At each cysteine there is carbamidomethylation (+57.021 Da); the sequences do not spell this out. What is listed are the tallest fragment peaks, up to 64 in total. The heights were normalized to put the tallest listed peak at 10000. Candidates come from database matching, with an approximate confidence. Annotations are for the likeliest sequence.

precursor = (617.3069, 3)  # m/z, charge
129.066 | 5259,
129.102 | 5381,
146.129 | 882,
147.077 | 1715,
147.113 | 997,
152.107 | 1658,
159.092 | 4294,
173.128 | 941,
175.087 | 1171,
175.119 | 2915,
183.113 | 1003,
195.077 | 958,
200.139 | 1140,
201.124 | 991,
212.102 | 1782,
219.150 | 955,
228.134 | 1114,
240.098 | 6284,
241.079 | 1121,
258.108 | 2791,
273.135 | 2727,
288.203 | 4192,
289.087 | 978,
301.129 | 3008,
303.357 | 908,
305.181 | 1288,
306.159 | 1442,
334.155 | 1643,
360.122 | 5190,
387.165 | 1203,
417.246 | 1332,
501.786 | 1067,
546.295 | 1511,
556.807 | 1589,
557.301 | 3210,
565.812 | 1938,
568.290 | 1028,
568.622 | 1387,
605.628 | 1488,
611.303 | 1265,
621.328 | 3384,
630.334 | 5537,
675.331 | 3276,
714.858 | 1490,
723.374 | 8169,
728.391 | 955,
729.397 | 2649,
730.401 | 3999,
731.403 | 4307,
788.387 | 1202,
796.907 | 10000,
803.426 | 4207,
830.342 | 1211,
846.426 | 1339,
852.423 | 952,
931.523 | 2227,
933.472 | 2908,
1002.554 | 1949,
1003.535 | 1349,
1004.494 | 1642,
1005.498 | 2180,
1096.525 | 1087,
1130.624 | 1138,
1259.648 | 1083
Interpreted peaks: y1 +R = 175.119, y2 +L = 288.203, y3 +E = 417.246, y5 +EE = 675.331, y6 +K = 803.426, y7 +K = 931.523, y8 +A = 1002.554, y8++ = 501.786, y9 +Q = 1130.624, y9++ = 565.812, y10++ +E = 630.334, y11++ +W = 723.374, y12++ +F = 796.907, b2 +EQ = 258.108, y9-H2O++ = 556.807, y9-NH3++ = 557.301, y10-H2O++ = 621.328, y11-NH3++ = 714.858, y12-NH3++ = 788.387, y13-NH3++ = 852.423, b2-H2O = 240.098, b3-H2O = 387.165, b6-H2O = 830.342, precursor-H2O+++ = 611.303, int. AK = 200.139, int. FW-CO = 306.159, int. FW = 334.155, imm. W = 159.092
Putative IDs:
1. EQFWEQAKKEEELR (firm)
Modified residues: none
Calculated mass: 1848.9006 Da
Explained intensity: 54%
Bonds covered: 11 of 13
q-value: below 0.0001
Protein: Drebrin (DBN1, Q16643)
Location: 178-191
Protein's organism: Homo sapiens
Neutral mass: 1848.899 Da

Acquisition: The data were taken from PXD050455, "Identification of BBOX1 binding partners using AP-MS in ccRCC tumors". Species sampled: Homo sapiens. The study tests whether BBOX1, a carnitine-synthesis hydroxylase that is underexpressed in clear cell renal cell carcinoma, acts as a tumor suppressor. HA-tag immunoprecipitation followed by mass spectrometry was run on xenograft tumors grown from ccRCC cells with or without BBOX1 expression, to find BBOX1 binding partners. Sample conditions: material: cell-derived xenograft tumor; extract: HA-agarose immunoprecipitate, tryptic digest. Proteolysis was carried out with trypsin. How were the spectra acquired? On Q Exactive HF, using HCD.